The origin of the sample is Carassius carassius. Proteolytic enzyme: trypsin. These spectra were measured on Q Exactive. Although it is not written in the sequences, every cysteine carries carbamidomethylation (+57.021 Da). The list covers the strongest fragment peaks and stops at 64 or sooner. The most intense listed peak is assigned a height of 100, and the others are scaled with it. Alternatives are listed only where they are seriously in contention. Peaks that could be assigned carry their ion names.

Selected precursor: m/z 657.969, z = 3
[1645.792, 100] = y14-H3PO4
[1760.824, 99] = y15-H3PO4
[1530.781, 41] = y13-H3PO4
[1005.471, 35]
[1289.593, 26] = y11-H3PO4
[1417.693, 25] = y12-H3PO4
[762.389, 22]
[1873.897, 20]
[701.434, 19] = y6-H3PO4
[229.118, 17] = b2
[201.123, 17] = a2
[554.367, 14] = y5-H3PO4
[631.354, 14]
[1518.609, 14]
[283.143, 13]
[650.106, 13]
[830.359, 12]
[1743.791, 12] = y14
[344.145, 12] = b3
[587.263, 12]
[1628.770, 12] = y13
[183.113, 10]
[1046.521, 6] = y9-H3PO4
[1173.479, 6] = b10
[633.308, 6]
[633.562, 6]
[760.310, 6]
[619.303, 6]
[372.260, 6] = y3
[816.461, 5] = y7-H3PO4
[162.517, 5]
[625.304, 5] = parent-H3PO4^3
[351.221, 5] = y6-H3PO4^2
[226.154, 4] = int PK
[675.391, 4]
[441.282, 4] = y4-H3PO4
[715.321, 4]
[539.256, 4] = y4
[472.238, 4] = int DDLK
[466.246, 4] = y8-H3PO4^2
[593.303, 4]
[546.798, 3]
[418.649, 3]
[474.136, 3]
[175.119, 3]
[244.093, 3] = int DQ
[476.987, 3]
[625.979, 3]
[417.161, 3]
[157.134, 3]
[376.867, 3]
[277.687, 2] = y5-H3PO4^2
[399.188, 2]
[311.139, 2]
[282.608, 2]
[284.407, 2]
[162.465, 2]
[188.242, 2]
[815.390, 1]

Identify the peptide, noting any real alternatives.
LDDLKDQDDDFLS(ph)PKK
Conf.: 99%